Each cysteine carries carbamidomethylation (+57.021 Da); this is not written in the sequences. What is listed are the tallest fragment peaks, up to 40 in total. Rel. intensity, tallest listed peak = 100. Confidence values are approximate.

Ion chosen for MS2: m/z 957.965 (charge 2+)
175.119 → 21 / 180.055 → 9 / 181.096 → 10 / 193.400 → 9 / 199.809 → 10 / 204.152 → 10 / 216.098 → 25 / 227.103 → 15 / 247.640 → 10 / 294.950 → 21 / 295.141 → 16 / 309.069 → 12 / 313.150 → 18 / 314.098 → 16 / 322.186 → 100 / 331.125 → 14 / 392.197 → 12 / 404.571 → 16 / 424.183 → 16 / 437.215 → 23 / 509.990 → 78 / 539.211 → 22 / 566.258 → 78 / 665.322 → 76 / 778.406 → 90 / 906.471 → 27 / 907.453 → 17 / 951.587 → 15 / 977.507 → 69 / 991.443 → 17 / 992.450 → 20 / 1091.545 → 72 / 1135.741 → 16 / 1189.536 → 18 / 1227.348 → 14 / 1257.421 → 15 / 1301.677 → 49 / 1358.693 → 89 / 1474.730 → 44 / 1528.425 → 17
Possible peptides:
- EPSQDGPLNAQLVEDFR	99%
PTMs: none; Source protein: Fatty acid desaturase 3 (FADS3, Q9Y5Q0); Protein positions: 100-116
Peak identities: 175.119 y1, 322.186 y2, 437.215 y3, 566.258 y4, 665.322 y5, 778.406 y6, 906.471 y7, 977.507 y8, 1091.545 y9, 1301.677 y11, 1358.693 y12, 227.103 b2, 424.183 b4-H2O, 539.211 b5-H2O, 991.443 b10-H2O, 992.450 b10-NH3, 216.098 internal-SQ, 295.141 internal-PSQ-H2O, 313.150 internal-PSQ, 331.125 internal-SQD

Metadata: Sample origin: Homo sapiens. Fragmented by HCD.